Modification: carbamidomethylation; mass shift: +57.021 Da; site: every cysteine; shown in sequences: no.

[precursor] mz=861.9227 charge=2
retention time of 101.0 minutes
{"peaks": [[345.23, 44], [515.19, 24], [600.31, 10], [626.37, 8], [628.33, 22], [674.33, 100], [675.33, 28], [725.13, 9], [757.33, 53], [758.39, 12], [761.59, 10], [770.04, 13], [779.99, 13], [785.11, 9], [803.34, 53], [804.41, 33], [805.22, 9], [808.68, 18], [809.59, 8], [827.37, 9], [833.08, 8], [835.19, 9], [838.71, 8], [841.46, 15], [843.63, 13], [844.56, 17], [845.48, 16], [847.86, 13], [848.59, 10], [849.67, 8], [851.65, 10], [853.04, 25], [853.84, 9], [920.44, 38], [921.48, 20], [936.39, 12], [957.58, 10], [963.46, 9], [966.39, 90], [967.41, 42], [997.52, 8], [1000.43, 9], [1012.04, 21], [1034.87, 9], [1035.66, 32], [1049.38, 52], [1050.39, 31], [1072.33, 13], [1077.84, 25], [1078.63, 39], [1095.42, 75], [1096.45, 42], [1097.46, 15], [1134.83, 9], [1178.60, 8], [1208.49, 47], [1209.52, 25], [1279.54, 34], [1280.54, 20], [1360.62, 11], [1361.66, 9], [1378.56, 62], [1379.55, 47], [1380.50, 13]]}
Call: ALGAMALEYEPTMPTK [0.99]
Elemental formula: C76H123N17O24S2
Calculated mass: 1721.8368 Da
Error: -3.5 ppm
Share of listed intensity explained: 70%
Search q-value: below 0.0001
Observed mass: 1721.831 Da
Residues whose order the peaks leave open: A1-L2, G3-M5, P11-M13, P14-K16
Fragment matches: y3 at 345.23; b6 at 515.19; a7 at 600.31; b7 at 628.33; y6 at 674.33; y6 M+1 at 675.33; b8 at 757.33; b8 M+1 at 758.39; y14++ at 770.04; y7 at 803.34; y7 M+1 at 804.41; p-H2O++ at 853.04; b9 at 920.44; b9 M+1 at 921.48; y8 at 966.39; y8 M+1 at 967.41; b10 at 1049.38; b10 M+1 at 1050.39; y9 at 1095.42; y9 M+1 at 1096.45; y10 at 1208.49; y10 M+1 at 1209.52; y11 at 1279.54; y11 M+1 at 1280.54; b13-H2O at 1360.62; b13-H2O M+1 at 1361.66; b13 at 1378.56; b13 M+1 at 1379.55

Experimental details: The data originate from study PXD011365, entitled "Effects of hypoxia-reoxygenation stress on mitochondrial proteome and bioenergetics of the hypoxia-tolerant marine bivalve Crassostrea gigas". Species sampled: Magallana gigas. Conditions of this sample: material: gill mitochondria; extract: phosphoprotein-enriched mitochondrial proteins. Protease for the digest: trypsin. Tandem mass spectra were obtained by CID. Fragments were measured at unit resolution, so match them within 0.5 m/z.